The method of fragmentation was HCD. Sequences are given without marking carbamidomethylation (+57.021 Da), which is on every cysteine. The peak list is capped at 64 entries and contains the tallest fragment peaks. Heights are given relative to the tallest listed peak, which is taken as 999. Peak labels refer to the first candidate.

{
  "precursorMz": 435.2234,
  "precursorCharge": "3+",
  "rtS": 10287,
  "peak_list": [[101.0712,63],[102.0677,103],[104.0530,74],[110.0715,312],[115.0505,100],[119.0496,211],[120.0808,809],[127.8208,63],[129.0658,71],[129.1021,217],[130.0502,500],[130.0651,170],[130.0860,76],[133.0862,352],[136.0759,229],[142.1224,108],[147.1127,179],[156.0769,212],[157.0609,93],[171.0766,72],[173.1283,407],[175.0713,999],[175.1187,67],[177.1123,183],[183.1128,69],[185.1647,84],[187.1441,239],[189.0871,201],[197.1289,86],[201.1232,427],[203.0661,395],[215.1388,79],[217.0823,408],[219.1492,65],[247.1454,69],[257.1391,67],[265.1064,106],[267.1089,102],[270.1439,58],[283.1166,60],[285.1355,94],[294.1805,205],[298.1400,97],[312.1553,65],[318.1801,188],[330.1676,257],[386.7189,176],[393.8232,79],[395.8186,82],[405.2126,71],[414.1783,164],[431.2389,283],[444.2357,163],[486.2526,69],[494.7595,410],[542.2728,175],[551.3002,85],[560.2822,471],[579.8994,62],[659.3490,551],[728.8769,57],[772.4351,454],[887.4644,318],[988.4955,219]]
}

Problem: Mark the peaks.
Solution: H immonium at 110.0715; F immonium at 120.0808; y1-H2O at 129.1021; y1-NH3 at 130.0860; y1 at 147.1127; internal-SL-CO at 173.1283; a2 at 175.0713; internal-SL-H2O at 183.1128; internal-LT-CO at 187.1441; internal-TD-CO at 189.0871; internal-LT-H2O at 197.1289; internal-SL at 201.1232; b2 at 203.0661; internal-LT at 215.1388; internal-TD at 217.0823; internal-HF-CO at 257.1391; internal-EH at 267.1089; internal-HF at 285.1355; y2 at 294.1805; b3-H2O at 298.1400; internal-LTD-H2O at 312.1553; internal-LTD at 330.1676; y6 2+ at 386.7189; internal-EHF at 414.1783; y3 at 431.2389; y7 2+ at 444.2357; y8 2+ at 494.7595; y4-H2O at 542.2728; y9 2+ at 551.3002; y4 at 560.2822; y5 at 659.3490; y6 at 772.4351; y7 at 887.4644

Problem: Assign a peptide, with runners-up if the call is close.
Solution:
  DSLTDLVEHFK 99%

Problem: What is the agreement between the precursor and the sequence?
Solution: Calc. m/z 435.2225, error +2.1 ppm.

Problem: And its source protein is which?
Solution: Tyrosine-protein phosphatase non-receptor type 6 (PTPN6, P29350), residues 185 to 195.